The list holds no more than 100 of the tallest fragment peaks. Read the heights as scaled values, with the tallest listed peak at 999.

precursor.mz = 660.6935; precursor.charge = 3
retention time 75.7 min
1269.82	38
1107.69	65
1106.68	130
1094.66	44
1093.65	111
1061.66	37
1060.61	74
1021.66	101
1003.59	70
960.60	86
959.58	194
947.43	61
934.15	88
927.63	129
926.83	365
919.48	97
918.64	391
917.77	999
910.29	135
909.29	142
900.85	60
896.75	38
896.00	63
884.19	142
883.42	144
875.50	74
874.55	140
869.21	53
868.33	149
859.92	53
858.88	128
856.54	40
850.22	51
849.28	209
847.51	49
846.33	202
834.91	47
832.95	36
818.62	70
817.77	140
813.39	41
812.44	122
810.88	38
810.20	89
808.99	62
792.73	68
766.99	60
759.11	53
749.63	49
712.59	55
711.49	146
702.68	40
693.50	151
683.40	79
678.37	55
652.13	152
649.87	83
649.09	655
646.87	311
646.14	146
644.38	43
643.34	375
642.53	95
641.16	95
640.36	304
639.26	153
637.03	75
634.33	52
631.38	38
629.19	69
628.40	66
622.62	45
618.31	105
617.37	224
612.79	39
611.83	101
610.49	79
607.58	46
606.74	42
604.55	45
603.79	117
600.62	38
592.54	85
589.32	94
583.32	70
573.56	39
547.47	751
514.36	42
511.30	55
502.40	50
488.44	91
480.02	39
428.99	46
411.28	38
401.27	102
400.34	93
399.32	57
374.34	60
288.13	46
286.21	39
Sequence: (carb)-TTTTERILFYTGRIHK 0.80; something unlisted 0.20
Measured neutral mass: 1979.059 Da
Peaks accounted for:
511.30: y8(2+)
610.49: y5
693.50: y6-H2O or y11-H2O(2+)
711.49: y6
712.59: y6 iso1
766.99: y12(2+)
817.77: y13(2+)
849.28: b14(2+)
856.54: y7-H2O
868.33: y14(2+)
874.55: y7
875.50: y7 iso1
917.77: b15(2+)
959.58: b8
960.60: b8 iso1
1003.59: y8-H2O
1021.66: y8
1106.68: b9
1107.69: b9 iso1
1269.82: b10

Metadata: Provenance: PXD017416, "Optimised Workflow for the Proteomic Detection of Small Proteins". The specimen is from Bacillus subtilis subsp. subtilis str. 168. Sample details: strain: 168 trp+; material: cells; extract: Lys-C digest; method: LTQ Orbitrap Elite, CID. Fragmentation by CID. Expect fragment mass errors of up to 0.5 m/z.